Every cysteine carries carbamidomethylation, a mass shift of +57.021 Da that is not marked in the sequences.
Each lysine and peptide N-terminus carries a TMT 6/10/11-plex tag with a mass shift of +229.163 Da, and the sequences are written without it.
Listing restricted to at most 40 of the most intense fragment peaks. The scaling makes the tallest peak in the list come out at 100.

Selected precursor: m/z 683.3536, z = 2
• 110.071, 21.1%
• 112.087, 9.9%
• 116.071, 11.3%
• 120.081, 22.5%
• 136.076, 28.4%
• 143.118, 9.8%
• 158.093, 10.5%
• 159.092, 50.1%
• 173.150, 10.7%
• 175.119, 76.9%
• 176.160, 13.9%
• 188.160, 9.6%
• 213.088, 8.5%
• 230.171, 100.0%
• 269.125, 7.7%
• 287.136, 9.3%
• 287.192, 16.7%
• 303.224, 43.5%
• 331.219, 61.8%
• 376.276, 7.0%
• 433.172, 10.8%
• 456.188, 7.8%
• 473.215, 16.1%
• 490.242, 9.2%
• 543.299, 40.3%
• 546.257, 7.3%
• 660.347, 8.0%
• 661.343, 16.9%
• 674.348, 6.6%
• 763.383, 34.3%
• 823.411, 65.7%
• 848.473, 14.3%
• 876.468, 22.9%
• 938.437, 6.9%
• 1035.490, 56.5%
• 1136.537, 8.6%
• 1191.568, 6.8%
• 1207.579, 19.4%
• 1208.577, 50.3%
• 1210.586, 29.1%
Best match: TPDYGIWER [99%]
Mods: only the fixed ones | Molecular formula: C60[13C]4H93N14[15N]O18 | Error: -0.1 ppm | Cleavages seen: 7 of 8 | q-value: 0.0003 | Stretches of unproven order: W7-E8
Peak assignments: 112.087 -> imm. R-NH3, 136.076 -> imm. Y, 158.093 -> y1-NH3, 159.092 -> imm. W, 175.119 -> y1, 213.088 -> int PD, 230.171 -> whole tag, 287.136 -> y2-NH3, 303.224 -> a1, 331.219 -> b1, 433.172 -> int PDYG, 473.215 -> y3-NH3, 490.242 -> y3, 543.299 -> b3, 546.257 -> int PDYGI, 660.347 -> y5, 674.348 -> precursor-H2O 2+, 763.383 -> b5, 823.411 -> y6, 848.473 -> a6, 876.468 -> b6, 938.437 -> y7, 1035.490 -> y8

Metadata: The analysed material came from Synechococcus elongatus PCC 7942 = FACHB-805. Sample details: strain: PCC 7942; time: dawn; extract: insoluble pellet fraction. The sample was digested using trypsin. How were the spectra acquired? On Orbitrap Fusion Lumos, using HCD.